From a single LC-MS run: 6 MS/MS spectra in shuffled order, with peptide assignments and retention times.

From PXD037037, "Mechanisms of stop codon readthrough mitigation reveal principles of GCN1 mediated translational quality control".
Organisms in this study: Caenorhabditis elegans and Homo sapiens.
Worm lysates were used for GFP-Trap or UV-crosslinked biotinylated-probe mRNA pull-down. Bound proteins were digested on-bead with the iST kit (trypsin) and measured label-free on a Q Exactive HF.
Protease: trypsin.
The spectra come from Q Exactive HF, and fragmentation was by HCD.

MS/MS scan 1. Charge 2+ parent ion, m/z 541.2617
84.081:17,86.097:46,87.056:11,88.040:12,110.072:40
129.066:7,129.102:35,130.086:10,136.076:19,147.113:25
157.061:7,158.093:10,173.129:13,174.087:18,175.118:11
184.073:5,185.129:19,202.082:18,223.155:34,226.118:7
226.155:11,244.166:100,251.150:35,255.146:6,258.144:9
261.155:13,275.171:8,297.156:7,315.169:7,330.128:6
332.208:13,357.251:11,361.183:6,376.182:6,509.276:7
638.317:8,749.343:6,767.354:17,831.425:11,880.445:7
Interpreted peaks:
y1 +K	147.113
y2 +Q	275.171
y4 +AY	509.276
y5 +E	638.317
y6 +E	767.354
y7 +I	880.445
b2 +NS	202.082
b3 +I	315.169
y1-H2O	129.102
y1-NH3	130.086
y2-NH3	258.144
y6-H2O	749.343
b2-H2O	184.073
b3-H2O	297.156
a1	87.056
a2	174.087
internal EEA	330.128
imm(K-NH3)	84.081
imm(L/I)	86.097
imm(Y)	136.076
Top hit: NSIEEAYQK (0.99)
Retention time: 34.1 min

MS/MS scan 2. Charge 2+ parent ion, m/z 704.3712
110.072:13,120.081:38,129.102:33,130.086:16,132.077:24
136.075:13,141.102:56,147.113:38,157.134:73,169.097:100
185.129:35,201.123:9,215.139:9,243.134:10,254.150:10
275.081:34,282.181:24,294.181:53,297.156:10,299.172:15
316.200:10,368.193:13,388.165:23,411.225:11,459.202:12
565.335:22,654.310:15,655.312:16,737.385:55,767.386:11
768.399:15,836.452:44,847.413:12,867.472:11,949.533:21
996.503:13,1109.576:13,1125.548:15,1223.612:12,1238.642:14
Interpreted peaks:
y1 +K	147.113
y2 +F	294.181
y5 +GTI	565.335
y7 +GD	737.385
y8 +V	836.452
y9 +L	949.533
y10 +C[Carbamidomethyl]	1109.576
y11 +N	1223.612
b2 +AI	185.129
b3 +N	299.172
b4 +C[Carbamidomethyl]	459.202
y1-H2O	129.102
y1-NH3	130.086
a2	157.134
internal TI	215.139
internal NC[Carbamidomethyl]	275.081
internal INC[Carbamidomethyl]	388.165
imm(F)	120.081
Top hit: AINC[Carbamidomethyl]LVGDGTIFK (0.99)
Retention time: 123.8 min

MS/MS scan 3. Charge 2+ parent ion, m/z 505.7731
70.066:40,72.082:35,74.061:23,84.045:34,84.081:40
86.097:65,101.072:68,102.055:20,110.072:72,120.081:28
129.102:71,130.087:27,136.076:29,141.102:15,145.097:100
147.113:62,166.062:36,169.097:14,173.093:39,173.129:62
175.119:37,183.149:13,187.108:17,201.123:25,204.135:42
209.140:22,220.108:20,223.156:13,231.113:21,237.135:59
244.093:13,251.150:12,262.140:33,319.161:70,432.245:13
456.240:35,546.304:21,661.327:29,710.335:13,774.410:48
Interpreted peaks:
y1 +R	175.119
y5	546.304
y6 +D	661.327
y7 +L	774.410
y8^2+ +H	456.240
b2 +VH	237.135
a2	209.140
imm(V)	72.082
imm(L/I)	86.097
imm(H)	110.072
Top hit: VHLDVSNAR (0.99)
Retention time: 33.4 min

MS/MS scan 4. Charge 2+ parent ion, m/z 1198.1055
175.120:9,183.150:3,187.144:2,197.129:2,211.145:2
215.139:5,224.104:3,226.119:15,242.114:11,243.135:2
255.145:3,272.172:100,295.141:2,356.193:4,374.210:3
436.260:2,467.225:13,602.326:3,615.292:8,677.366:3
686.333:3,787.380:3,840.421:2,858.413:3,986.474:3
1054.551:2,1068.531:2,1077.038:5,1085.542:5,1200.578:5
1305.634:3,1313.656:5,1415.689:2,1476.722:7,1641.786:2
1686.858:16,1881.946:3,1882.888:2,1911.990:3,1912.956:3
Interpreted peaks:
y1 +R	175.120
y2 +P	272.172
y5 +PMD	615.292
y6 +A	686.333
y7 +T	787.380
y8 +A	858.413
y9 +Q	986.474
y10 +V	1085.542
y11 +D	1200.578
y12 +L	1313.656
y13 +Y	1476.722
y15 +PI	1686.858
y17 +PQ	1911.990
y20^2+ +PGS	1077.038
b2 +IE	243.135
y2-NH3	255.145
y10-NH3	1068.531
a2	215.139
internal PI-CO	183.150
internal PI	211.145
internal PGS-H2O	224.104
internal PQ	226.119
internal PGS	242.114
internal PIY	374.210
internal PQPI	436.260
internal PGSPQ	467.225
Top hit: IEPGSPQPIYLDVQATAPMDPR (0.99)
Retention time: 140.1 min

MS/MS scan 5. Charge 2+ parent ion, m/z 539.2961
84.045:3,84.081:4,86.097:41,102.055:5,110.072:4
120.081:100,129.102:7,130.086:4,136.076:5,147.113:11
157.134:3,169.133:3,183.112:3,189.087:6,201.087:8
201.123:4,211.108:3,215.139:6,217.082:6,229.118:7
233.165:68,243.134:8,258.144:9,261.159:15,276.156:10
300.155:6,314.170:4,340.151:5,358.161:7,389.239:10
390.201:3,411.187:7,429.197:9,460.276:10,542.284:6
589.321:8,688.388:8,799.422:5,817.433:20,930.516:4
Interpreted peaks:
y1 +K	147.113
y2 +E	276.156
y3 +L	389.239
y4 +A	460.276
y5 +E	589.321
y6 +V	688.388
y7 +E	817.433
y8 +L	930.516
b2 +FL	261.159
b3 +E	390.201
y1-H2O	129.102
y1-NH3	130.086
y2-H2O	258.144
y7-H2O	799.422
a2	233.165
internal EA	201.087
internal EV-CO	201.123
internal EV-H2O	211.108
internal LE-CO	215.139
internal EV	229.118
internal LE	243.134
internal VEA	300.155
internal EAL	314.170
internal EVE-H2O	340.151
internal EVE	358.161
internal EVEA	429.197
imm(E-H2O)	84.045
imm(K-NH3)	84.081
imm(L/I)	86.097
imm(E)	102.055
imm(F)	120.081
Top hit: FLEVEALEK (0.99)
Retention time: 103.2 min

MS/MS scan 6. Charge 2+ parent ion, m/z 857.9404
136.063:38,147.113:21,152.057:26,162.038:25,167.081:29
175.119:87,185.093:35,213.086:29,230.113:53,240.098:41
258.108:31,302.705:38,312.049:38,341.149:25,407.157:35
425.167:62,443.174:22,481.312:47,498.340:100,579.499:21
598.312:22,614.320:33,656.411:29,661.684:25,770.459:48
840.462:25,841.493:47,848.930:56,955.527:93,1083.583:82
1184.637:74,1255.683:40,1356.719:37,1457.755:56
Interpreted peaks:
y1 +R	175.119
y4 +PLL	498.340
y6 +SA	656.411
y7 +N	770.459
y8 +A	841.493
y9 +N	955.527
y10 +Q	1083.583
y11 +T	1184.637
y12 +A	1255.683
y13 +T	1356.719
y14 +T	1457.755
b2 +QE	258.108
y4-NH3	481.312
b2-H2O	240.098
b3-H2O	341.149
b4-NH3	443.174
a2	230.113
precursor-H2O^2+	848.930
Top hit: QETTATQNANSAPLLR (0.99)
Retention time: 62.7 min